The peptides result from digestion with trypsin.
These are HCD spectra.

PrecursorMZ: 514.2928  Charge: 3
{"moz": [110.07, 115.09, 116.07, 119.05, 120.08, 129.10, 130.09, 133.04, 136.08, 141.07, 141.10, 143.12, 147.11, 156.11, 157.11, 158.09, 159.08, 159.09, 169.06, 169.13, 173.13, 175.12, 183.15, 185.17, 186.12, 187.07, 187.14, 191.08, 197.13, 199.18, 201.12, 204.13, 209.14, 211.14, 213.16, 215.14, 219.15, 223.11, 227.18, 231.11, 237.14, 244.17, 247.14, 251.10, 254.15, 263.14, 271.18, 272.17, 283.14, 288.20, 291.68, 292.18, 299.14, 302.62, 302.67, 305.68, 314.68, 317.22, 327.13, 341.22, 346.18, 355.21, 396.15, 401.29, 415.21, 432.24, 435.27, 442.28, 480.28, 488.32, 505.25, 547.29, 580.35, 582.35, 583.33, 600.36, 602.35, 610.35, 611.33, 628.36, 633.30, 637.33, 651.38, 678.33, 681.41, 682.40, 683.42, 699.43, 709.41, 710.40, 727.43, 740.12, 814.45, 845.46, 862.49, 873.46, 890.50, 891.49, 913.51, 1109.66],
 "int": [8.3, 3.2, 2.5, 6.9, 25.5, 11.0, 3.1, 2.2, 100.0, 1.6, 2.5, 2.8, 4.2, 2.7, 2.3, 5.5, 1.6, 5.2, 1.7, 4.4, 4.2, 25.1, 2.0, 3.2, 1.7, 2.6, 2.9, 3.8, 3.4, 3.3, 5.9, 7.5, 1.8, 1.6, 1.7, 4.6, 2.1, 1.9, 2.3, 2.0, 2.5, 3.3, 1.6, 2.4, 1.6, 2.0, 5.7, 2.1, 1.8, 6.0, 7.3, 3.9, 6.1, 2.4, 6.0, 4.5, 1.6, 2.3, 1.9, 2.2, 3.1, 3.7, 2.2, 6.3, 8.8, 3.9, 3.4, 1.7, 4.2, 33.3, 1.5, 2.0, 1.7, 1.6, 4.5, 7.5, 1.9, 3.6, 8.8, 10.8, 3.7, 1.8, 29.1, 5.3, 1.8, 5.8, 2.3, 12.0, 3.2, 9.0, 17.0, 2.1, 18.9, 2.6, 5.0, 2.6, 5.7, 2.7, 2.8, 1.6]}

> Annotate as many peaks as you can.
175.12 y1; 288.20 y2; 401.29 y3; 488.32 y4; 651.38 y5; 814.45 y6; 913.51 y7; 432.24 b3; 628.36 b5; 314.68 b5++; 727.43 b6; 890.50 b7; 157.11 y1-H2O; 158.09 y1-NH3; 271.18 y2-NH3; 415.21 b3-NH3; 610.35 b5-H2O; 611.33 b5-NH3; 305.68 b5-H2O++; 709.41 b6-H2O; 710.40 b6-NH3; 355.21 b6-H2O++; 873.46 b7-NH3; 600.36 a5; 699.43 a6; 862.49 a7; 169.13 internal PV-CO; 173.13 internal SL-CO; 197.13 internal PV; 199.18 internal LL-CO; 201.12 internal SL; 223.11 internal YS-CO; 227.18 internal LL; 251.10 internal YS; 263.14 internal VY; 299.14 internal YY-CO; 327.13 internal YY; 120.08 Imm-F; 136.08 Imm-Y

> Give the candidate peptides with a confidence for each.
#1 QFRPVVYYSLLR - 99%

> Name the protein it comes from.
Uridine diphosphate glucose pyrophosphatase NUDT14 (EmuJ_000412700, A0A068Y1H8), residues 242 to 253.

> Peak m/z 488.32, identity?
m/z 488.32: y4, the last 4 residues (SLLR), charge 1+.